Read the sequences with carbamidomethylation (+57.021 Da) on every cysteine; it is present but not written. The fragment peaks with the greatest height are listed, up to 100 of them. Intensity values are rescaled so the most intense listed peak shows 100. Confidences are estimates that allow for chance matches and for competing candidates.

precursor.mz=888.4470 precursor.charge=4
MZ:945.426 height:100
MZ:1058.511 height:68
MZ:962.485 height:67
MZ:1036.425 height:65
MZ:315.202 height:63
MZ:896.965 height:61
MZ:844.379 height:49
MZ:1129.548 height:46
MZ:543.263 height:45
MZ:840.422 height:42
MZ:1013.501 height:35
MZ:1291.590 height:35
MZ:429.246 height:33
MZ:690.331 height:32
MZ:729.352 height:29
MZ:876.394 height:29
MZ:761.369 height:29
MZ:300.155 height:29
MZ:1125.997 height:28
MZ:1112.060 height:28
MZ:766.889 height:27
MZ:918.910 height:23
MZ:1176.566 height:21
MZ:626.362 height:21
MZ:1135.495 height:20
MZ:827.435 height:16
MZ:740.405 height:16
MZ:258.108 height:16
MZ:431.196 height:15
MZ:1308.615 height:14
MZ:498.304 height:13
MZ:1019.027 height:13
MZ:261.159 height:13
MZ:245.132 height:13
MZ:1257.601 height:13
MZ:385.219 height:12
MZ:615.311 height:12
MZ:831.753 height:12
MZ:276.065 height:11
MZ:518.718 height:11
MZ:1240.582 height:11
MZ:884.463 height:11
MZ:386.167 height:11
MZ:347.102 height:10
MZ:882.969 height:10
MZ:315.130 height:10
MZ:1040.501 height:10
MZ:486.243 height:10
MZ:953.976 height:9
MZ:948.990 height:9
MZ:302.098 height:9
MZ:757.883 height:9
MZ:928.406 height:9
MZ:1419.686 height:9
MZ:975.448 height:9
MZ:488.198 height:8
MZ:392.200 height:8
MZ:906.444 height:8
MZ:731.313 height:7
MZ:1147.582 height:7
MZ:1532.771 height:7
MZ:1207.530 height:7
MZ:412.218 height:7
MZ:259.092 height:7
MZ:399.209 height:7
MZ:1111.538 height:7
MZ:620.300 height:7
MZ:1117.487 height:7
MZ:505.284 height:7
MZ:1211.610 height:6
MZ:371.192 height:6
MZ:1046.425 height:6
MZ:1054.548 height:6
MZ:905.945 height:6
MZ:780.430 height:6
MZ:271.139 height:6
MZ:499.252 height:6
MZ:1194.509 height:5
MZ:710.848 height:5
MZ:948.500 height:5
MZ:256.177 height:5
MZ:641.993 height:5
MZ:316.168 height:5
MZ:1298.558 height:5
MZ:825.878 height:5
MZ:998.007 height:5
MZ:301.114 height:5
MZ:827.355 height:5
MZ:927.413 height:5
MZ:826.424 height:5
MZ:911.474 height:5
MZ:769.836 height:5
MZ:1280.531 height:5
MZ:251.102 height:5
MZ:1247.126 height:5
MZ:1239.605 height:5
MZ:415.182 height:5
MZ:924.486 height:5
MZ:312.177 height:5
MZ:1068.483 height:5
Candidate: RVELQNSGEYDKIFIMIADAQALTDNADNPAK (confidence 99%)
Formula: C153H244N42O53S
Calculated monoisotopic mass: 3549.7410 Da
Precursor mass error: +5.0 ppm
Matched intensity: 69%
Bonds covered: 27 of 31
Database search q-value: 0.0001
Precursor neutral mass: 3549.759 Da
Annotated peaks:
945.426,y9
1058.511,y10
962.485,b16 2+
315.202,y3
896.965,b15 2+
844.379,y8
1129.548,y11
840.422,b14 2+
1013.501,b9
1291.590,b11
429.246,y4
729.352,y7
300.155,int IAD
1112.060,b19 2+
766.889,b13 2+
1176.566,b10
626.362,b5
827.435,b7
740.405,b6
258.108,int ADA
431.196,int MIAD
498.304,b4
1019.027,b17 2+
261.159,int IF
245.132,int IM
1257.601,y12
385.219,b3
615.311,y6
831.753,b22 3+
1240.582,y12-NH3
884.463,b8
386.167,int ADAQ
315.130,int DAQ
1040.501,y10-H2O
953.976,b16-NH3 2+
757.883,b13-H2O 2+
928.406,y9-NH3
1419.686,b12
392.200,int FIM
1147.582,b20 2+
1532.771,b13
412.218,y4-NH3
1111.538,y11-H2O
620.300,y12-H2O 2+
505.284,int IFIM
1211.610,b21 2+
371.192,int ELQ
1054.548,b18 2+
271.139,int AQA
256.177,b2
641.993,b16 3+
316.168,int MIA
301.114,int DNA
827.355,y8-NH3
927.413,y9-H2O
1247.126,b22 2+
1239.605,y12-H2O

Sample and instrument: The sample was taken from Roseburia intestinalis L1-82. Experimental condition: strain: L1-82; genome: PRJNA30005; medium: YCFA with 0.5% glucose; time: mid-exponential phase. The protease here was trypsin. MS instrument: Q Exactive | fragmentation: HCD.